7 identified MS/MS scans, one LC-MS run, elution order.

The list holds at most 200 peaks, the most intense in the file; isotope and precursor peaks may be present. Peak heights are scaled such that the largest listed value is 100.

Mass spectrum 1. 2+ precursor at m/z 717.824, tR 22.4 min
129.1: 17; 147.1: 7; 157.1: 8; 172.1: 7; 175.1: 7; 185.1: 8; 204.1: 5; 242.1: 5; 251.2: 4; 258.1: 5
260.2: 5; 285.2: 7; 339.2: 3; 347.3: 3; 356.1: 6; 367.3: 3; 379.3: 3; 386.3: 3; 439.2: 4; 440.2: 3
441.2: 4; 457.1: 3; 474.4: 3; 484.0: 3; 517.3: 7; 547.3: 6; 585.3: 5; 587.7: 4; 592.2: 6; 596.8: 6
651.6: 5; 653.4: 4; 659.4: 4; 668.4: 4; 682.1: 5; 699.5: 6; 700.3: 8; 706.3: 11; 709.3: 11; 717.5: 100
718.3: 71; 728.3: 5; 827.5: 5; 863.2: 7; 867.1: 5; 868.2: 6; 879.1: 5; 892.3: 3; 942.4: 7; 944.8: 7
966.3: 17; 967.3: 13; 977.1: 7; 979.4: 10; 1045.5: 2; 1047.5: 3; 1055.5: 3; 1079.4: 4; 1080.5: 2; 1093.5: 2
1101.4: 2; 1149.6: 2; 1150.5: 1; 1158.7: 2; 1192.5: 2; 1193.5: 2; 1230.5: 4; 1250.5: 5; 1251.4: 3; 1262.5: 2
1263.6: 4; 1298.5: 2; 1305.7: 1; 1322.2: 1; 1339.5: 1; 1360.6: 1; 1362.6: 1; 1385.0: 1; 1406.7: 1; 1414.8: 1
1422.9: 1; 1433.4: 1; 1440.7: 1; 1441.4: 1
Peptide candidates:
1. ALGNICYDSHEGR - 90%
Observed mass: 1433.633 Da
Assignments: 175.1 -> y1, 585.3 -> y5, 700.3 -> y6, 863.2 -> y7, 966.3 -> y8, 1079.4 -> y9, 1250.5 -> y11, 185.1 -> b2, 242.1 -> b3, 356.1 -> b4, 339.2 -> b4-NH3, 441.2 -> a5, 157.1 -> a2 or y1-H2O, 709.3 -> precursor-H2O++, 967.3 -> y8 iso1, 1080.5 -> y9 iso1, 1251.4 -> y11 iso1

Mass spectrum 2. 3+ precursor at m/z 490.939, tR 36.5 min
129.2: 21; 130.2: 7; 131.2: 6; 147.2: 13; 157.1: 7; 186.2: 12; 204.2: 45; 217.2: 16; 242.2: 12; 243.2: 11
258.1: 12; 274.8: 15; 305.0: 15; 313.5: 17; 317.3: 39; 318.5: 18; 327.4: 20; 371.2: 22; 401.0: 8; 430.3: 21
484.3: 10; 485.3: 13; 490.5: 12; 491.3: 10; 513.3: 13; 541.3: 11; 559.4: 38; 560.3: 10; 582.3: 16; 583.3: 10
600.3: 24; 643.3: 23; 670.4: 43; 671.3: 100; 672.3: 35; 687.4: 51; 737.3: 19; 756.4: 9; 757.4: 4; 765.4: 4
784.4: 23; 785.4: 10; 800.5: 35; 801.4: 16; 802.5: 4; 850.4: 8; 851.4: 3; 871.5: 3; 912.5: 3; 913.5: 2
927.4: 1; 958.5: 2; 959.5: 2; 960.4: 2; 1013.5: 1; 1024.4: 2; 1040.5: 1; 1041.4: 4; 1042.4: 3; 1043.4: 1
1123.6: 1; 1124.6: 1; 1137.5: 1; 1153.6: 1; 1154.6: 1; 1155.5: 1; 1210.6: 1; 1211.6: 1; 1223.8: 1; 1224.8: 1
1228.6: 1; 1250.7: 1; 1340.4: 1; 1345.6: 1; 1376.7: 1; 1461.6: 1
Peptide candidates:
1. NGRGQSALQEILGK - 99%
Molecular formula: C61H107N21O21; Monoisotopic mass: 1469.7950 Da; Intensity explained: 63%; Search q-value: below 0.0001; Observed mass: 1469.795 Da; Stretches of unproven order: N1-Q5
Assignments: 147.2 -> y1, 204.2 -> y2, 317.3 -> y3, 430.3 -> y4, 559.4 -> y5, 687.4 -> y6, 800.5 -> y7, 401.0 -> y7++, 871.5 -> y8, 958.5 -> y9, 513.3 -> b5, 600.3 -> b6, 671.3 -> b7, 784.4 -> b8, 912.5 -> b9, 1041.4 -> b10, 1154.6 -> b11, 129.2 -> y1-H2O, 186.2 -> y2-H2O, 541.3 -> y5-H2O, 582.3 -> b6-H2O, 327.4 -> b7-H2O++, 560.3 -> y5 iso1, 672.3 -> b7 iso1, 785.4 -> b8 iso1, 801.4 -> y7 iso1, 913.5 -> b9 iso1, 1155.5 -> b11 iso1

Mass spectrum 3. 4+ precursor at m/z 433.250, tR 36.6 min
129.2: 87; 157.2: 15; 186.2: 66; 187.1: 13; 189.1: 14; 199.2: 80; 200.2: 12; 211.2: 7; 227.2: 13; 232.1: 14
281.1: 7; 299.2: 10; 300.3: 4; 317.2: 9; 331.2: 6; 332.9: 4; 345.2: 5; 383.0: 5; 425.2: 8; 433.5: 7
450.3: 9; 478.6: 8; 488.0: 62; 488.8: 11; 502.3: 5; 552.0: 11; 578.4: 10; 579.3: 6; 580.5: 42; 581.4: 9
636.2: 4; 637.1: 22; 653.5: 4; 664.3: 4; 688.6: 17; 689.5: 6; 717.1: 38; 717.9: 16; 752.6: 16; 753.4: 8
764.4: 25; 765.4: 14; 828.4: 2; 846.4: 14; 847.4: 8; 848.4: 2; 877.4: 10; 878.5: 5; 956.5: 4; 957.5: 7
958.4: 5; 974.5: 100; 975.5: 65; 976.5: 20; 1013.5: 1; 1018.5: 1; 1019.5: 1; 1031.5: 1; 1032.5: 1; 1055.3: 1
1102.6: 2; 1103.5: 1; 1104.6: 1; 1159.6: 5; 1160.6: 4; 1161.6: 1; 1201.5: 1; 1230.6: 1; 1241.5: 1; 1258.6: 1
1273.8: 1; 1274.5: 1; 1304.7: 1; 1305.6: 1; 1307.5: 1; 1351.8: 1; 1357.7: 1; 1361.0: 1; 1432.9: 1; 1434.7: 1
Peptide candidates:
1. LIAGCIGKPLGEQFRK - 90%
Observed mass: 1728.971 Da
Assignments: 450.3 -> y3, 578.4 -> y4, 764.4 -> y6, 383.0 -> y6++, 877.4 -> y7, 974.5 -> y8, 488.0 -> y8++, 552.0 -> y9++, 1159.6 -> y10, 580.5 -> y10++, 637.1 -> y11++, 425.2 -> y11+++, 688.6 -> y12++, 717.1 -> y13++, 752.6 -> y14++, 227.2 -> b2, 129.2 -> y1-H2O, 956.5 -> y8-H2O, 957.5 -> y8-NH3, 199.2 -> a2, 765.4 -> y6 iso1, 878.5 -> y7 iso1, 958.4 -> y8-NH3 iso1, 975.5 -> y8 iso1, 1160.6 -> y10 iso1

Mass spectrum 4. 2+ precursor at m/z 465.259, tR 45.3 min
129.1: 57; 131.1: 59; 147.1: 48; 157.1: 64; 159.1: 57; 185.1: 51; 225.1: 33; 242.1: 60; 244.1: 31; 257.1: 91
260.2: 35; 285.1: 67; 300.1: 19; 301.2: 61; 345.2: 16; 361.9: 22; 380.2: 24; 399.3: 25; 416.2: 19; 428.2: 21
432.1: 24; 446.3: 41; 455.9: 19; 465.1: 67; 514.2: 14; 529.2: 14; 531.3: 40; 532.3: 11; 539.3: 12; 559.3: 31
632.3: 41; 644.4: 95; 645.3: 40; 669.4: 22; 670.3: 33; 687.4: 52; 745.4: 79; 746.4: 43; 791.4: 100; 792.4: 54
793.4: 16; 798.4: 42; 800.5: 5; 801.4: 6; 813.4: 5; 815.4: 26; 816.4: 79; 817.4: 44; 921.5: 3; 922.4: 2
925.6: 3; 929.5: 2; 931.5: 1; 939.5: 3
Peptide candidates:
1. IALCIDGPK - 90%
Observed mass: 928.503 Da
Assignments: 147.1 -> y1, 244.1 -> y2, 301.2 -> y3, 416.2 -> y4, 529.2 -> y5, 632.3 -> y6, 745.4 -> y7, 816.4 -> y8, 185.1 -> b2, 514.2 -> b5, 129.1 -> y1-H2O, 157.1 -> a2, 746.4 -> y7 iso1, 817.4 -> y8 iso1

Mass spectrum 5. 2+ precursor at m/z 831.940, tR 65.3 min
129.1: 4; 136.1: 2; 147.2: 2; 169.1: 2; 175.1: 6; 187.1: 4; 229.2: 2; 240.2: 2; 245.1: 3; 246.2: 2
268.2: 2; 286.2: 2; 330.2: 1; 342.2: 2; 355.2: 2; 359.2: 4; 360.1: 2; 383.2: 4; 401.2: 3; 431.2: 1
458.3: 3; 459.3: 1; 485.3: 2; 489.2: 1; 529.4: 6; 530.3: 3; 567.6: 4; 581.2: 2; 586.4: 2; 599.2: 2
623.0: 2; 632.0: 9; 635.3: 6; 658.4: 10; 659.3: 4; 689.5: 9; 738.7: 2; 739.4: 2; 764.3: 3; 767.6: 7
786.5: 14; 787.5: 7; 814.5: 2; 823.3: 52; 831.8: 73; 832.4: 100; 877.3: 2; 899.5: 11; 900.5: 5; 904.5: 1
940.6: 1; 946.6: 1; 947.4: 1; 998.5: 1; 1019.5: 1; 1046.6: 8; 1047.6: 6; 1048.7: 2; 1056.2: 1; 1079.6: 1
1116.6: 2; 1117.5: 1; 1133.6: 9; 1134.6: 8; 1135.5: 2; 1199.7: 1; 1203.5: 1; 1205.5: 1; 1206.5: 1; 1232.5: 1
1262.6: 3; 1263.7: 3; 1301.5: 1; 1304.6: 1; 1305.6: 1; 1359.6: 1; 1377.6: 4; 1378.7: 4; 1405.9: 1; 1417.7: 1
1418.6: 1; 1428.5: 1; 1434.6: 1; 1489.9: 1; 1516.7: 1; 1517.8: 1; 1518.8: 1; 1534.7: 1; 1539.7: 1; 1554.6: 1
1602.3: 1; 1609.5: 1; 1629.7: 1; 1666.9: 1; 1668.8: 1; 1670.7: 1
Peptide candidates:
1. EGVDESFIKEAVLAR - 99%
Molecular formula: C73H119N19O25; Monoisotopic mass: 1661.8625 Da; Intensity explained: 47%; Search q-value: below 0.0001; Observed mass: 1661.865 Da; Stretches of unproven order: none
Assignments: 175.1 -> y1, 246.2 -> y2, 359.2 -> y3, 458.3 -> y4, 529.4 -> y5, 658.4 -> y6, 786.5 -> y7, 899.5 -> y8, 1046.6 -> y9, 1133.6 -> y10, 567.6 -> y10++, 1262.6 -> y11, 632.0 -> y11++, 1377.6 -> y12, 689.5 -> y12++, 767.6 -> y14++, 187.1 -> b2, 286.2 -> b3, 401.2 -> b4, 764.3 -> b7, 877.3 -> b8, 1205.5 -> b11, 1304.6 -> b12, 1417.7 -> b13, 229.2 -> y2-NH3, 342.2 -> y3-NH3, 169.1 -> b2-H2O, 268.2 -> b3-H2O, 383.2 -> b4-H2O, 599.2 -> b6-H2O, 823.3 -> precursor-H2O++, 659.3 -> y6 iso1, 787.5 -> y7 iso1, 900.5 -> y8 iso1, 1047.6 -> y9 iso1, 1206.5 -> b11 iso1, 1263.7 -> y11 iso1, 1305.6 -> b12 iso1, 1378.7 -> y12 iso1

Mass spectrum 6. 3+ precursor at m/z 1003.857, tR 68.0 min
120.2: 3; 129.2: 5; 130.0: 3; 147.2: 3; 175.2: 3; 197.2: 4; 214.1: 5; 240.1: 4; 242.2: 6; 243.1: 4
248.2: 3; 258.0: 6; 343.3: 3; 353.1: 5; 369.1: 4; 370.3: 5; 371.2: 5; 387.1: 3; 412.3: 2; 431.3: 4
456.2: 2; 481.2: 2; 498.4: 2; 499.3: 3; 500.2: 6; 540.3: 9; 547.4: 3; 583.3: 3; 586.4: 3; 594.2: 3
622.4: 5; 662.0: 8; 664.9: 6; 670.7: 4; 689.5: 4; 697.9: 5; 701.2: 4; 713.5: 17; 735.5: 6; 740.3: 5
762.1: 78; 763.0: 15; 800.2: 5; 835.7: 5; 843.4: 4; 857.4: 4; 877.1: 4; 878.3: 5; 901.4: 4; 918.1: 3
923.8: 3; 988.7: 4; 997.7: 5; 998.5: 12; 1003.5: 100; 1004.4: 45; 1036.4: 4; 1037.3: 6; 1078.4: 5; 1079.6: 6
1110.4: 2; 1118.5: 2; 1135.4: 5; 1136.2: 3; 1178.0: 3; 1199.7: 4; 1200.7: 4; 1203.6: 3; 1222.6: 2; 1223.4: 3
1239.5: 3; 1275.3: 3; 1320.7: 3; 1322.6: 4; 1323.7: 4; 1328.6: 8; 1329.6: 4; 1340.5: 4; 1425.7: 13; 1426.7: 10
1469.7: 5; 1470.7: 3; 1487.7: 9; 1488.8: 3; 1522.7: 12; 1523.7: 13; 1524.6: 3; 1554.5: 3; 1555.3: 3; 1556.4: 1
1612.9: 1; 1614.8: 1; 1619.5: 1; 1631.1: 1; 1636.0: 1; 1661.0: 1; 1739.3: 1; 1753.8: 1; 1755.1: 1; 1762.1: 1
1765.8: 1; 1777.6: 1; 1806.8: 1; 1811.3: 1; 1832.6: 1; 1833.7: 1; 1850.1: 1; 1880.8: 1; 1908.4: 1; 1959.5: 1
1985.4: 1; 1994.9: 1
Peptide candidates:
1. QLQQLEKELETFPPPEDLHDKFVTK - 99%
Molecular formula: C137H213N33O43; Monoisotopic mass: 3008.5495 Da; Intensity explained: 38%; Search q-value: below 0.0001; Observed mass: 3008.549 Da; Stretches of unproven order: Q1-L2, Q4-E6, K7-E8, L9-E10, P15-D20, K21-V23
Assignments: 147.2 -> y1, 248.2 -> y2, 622.4 -> y5, 1328.6 -> y11, 664.9 -> y11++, 1425.7 -> y12, 713.5 -> y12++, 1522.7 -> y13, 762.1 -> y13++, 1320.7 -> y22++, 242.2 -> b2, 370.3 -> b3, 740.3 -> b6, 499.3 -> b8++, 1239.5 -> b10, 1340.5 -> b11, 1487.7 -> b12, 857.4 -> y7-NH3, 353.1 -> b3-NH3, 481.2 -> b4-NH3, 1222.6 -> b10-NH3, 1322.6 -> b11-H2O, 662.0 -> b11-H2O++, 214.1 -> a2, 583.3 -> a5, 1329.6 -> y11 iso1, 1426.7 -> y12 iso1, 1488.8 -> b12 iso1, 1523.7 -> y13 iso1

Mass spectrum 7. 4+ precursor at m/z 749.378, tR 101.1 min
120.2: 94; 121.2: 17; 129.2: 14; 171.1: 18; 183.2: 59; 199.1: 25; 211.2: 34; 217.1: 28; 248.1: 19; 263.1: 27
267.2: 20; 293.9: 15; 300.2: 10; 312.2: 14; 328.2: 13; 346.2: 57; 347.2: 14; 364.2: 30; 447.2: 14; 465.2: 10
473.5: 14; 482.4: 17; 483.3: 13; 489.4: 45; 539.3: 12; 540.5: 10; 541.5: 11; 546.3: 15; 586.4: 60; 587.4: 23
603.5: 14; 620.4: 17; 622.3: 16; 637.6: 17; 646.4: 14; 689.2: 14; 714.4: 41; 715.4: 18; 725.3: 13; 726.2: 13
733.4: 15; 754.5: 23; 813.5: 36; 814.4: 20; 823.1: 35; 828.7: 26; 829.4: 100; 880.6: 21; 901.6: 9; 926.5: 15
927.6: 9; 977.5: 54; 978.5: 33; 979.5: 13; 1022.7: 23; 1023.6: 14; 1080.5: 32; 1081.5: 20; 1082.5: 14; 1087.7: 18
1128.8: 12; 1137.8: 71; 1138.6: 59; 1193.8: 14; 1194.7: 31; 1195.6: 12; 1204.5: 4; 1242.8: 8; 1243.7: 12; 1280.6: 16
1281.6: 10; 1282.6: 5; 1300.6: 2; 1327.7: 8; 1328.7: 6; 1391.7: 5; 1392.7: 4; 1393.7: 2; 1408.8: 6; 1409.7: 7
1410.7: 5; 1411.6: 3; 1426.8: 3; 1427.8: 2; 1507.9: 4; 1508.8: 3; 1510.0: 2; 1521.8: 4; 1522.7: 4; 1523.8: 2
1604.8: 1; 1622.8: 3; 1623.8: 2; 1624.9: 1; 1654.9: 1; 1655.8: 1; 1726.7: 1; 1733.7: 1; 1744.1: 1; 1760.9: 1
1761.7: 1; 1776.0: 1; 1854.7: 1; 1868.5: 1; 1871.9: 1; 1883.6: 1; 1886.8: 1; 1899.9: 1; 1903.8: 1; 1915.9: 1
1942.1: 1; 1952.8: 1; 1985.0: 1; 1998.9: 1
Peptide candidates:
1. ESFFPLTEGNLHTIQSLCPFLSKEEK - 90%
Observed mass: 2993.483 Da
Assignments: 267.2 -> y4++, 620.4 -> y5, 733.4 -> y6, 977.5 -> y8, 489.4 -> y8++, 1080.5 -> y9, 1193.8 -> y10, 1280.6 -> y11, 1408.8 -> y12, 1521.8 -> y13, 1622.8 -> y14, 1022.7 -> y18++, 725.3 -> y19+++, 1137.8 -> y20++, 1242.8 -> y22++, 217.1 -> b2, 364.2 -> b3, 901.6 -> b16++, 129.2 -> y1-H2O, 1391.7 -> y12-NH3, 1128.8 -> y20-H2O++, 199.1 -> b2-H2O, 346.2 -> b3-H2O, 880.6 -> y7 or y15++, 120.2 -> immonium F, 978.5 -> y8 iso1, 1081.5 -> y9 iso1, 1281.6 -> y11 iso1, 1392.7 -> y12-NH3 iso1, 1522.7 -> y13 iso1, 1623.8 -> y14 iso1

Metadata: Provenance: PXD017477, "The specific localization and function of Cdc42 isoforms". organism=Homo sapiens. Sample details: strain: HEK; material: cell lysate; extract: GFP-Trap immunoprecipitation, on-bead trypsin/LysC digest; time: 2 days after transfection. Proteins were cut into peptides with trypsin. The peptide ions were fragmented by HCD; the mass spectrometer was Orbitrap Fusion. The fragment scans are low resolution (about ±0.5 m/z).